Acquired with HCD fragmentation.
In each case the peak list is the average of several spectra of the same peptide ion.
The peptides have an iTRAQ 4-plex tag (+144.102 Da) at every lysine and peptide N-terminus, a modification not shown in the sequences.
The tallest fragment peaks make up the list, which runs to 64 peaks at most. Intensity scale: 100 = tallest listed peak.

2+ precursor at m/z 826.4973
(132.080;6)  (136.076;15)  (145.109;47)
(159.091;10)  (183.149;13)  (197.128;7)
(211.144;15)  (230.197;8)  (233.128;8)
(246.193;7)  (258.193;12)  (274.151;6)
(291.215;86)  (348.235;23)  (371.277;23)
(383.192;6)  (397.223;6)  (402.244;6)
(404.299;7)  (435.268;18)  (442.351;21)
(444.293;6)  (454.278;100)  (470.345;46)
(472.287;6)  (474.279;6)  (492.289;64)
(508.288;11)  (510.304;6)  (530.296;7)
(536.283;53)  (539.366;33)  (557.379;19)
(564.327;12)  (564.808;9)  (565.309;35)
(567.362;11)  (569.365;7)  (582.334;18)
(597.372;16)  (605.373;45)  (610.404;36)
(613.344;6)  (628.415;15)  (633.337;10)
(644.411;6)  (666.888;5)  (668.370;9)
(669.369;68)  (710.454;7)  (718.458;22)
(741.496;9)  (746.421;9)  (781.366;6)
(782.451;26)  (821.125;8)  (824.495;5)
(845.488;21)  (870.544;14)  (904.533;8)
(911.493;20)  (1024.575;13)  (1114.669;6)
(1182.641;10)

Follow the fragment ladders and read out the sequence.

At charge 2+, a precursor m/z of 826.4973 gives a neutral mass of 1650.980 Da.

The y series is read from the C-terminus and starts from water plus a proton (19.018):
y1 291.215: +272.197 = K(+144.10)
y2 454.278: +163.063 = Y
y3 582.334: +128.056 = Q
y4 669.369: +87.035 = S
y5 782.451: +113.082 = L/I
y6 911.493: +129.042 = E
y7 1024.575: +113.082 = L/I
y9 1182.641: +158.066 = a gap that fits A + S, or G + T (order open)
Beyond the last y ion, up to the whole peptide (MH+): 469.35 = a gap (residues unknown)

The b series goes from the N-terminus, and its starting value is a proton (1.007):
b1 258.193: +257.186 = L/I with the terminal +144.10
b2 371.277: +113.084 = L/I
b3 470.345: +99.068 = V
b4 557.379: +87.034 = S
b5 628.415: +71.036 = A
b6 741.496: +113.081 = L/I
b7 870.544: +129.048 = E

Matched to ILVSALELSQYK, 1650.980 Da calc. The steps do not tell L from I, so the letters chosen there are not shown by the ladders.

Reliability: firm, 99%
Identified fragments: 454.278 y(2), 291.215 y(1), 669.369 y(4), 145.109 whole tag, 470.345 b(3), 610.404 b(5)-H2O, 565.309 y(3)-NH3, 539.366 b(4)-H2O, 782.451 y(5), 371.277 b(2), 442.351 a(3), 911.493 y(6), 557.379 b(4), 582.334 y(3), 628.415 b(5), 136.076 immonium Y, 870.544 b(7), 1024.575 y(7), 258.193 b(1), 564.327 y(3)-H2O, 1182.641 y(9), 741.496 b(6), 230.197 a(1)